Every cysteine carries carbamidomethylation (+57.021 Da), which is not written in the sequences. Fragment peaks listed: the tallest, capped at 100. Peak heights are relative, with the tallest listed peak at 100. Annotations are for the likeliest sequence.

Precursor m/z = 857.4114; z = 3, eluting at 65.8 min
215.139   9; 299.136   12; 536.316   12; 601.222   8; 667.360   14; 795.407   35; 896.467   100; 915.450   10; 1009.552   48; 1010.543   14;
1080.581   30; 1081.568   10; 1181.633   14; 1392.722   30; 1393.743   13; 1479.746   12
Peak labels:
215.14  internal IT
536.32  y4
667.36  y5
795.41  y6
896.47  y7
1009.55  y8
1080.58  y9
1181.63  y10
1392.72  y12
1479.75  y13
Candidates, best first:
* GSQFAYGDHQSPNTAITQMTFLR, probable, 90%
Elemental formula: C112H168N32O36S
Share of listed intensity explained: 82%
Bond coverage: 9 of 22
Organism: Homo sapiens
Precursor neutral mass: 2569.212 Da

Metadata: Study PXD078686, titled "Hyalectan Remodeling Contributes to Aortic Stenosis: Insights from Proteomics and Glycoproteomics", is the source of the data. The sample material stems from Homo sapiens. Sample details: material: aortic valve leaflet; extract: 4 M guanidine hydrochloride extract (core matrisome), deglycosylated. The digest was prepared with trypsin. Instrument and fragmentation method: Q Exactive HF, HCD.